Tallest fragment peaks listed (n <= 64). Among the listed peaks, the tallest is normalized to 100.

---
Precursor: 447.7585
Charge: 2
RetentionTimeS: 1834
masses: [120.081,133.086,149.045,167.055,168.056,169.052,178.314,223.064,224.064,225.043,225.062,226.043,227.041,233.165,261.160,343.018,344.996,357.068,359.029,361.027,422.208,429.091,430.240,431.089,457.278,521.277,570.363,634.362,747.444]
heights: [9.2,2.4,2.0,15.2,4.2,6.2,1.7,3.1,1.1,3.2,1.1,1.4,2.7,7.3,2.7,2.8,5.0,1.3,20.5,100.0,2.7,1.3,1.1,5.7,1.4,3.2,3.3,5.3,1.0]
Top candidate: FLIVM[+15.9949]QK
ID confidence: strong
PTMs: oxidation on M5
Formula: C42H71N9O10S
Calculated mass: 893.5045 Da
Error: -2.2 ppm
Bonds covered: 4 of 6
Residues whose order the peaks leave open: M5-K7
Fragment ions: {"imm(F)": 120.081, "a2": 233.165, "b2": 261.160, "y3": 422.208, "y4-CH4SO": 457.278, "y4": 521.277, "y5-CH4SO": 570.363, "y5": 634.362, "y6": 747.444}

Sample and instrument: This sample is of Arabidopsis thaliana origin. The study searched for regulators of the meiotic recombinase DMC1 stability in Arabidopsis by anti-FLAG immunoprecipitation-mass spectrometry of DMC1-FLAG transgenic plants, with empty-vector (FLAG) plants used to remove background interactors. Candidate interactors were analysed for GO enrichment and DMC1 ubiquitination sites were mapped. The sample: treatment: anti-FLAG immunoprecipitation. Digestion of the proteins employed trypsin. The spectra come from Orbitrap Fusion Lumos, and fragmentation was by HCD.